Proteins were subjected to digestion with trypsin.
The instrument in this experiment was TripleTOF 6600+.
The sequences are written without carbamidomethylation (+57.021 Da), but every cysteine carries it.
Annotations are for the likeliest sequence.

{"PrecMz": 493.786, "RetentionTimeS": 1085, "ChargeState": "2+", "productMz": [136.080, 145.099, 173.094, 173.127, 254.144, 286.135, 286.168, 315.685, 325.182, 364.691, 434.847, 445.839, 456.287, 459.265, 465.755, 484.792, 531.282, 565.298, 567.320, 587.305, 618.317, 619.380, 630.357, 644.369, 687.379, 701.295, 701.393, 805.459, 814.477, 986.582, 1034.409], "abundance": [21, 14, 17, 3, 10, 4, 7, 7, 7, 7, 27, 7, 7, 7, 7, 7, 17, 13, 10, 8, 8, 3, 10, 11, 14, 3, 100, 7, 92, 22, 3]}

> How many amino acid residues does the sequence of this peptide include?
Length: 9 residues.

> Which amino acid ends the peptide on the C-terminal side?
Arginine, symbol R.

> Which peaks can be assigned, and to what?
y4 531.282, y5 +I 644.369, y6 +G 701.393, y7 +I 814.477, b2 +TA 173.094, b5 +IGI 456.287, b4-H2O 325.182, b6-H2O 567.320, a2 145.099

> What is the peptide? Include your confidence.
TAIGIENLR
Assignment confidence: near certain

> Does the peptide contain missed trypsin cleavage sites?
No site was missed.

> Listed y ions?
y4, y5, y6 and y7.

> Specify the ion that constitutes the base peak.
The peak at m/z 701.393 is the ion y6, which here means the last 6 residues (GIENLR), charge 1+.

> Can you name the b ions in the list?
b2 and b5.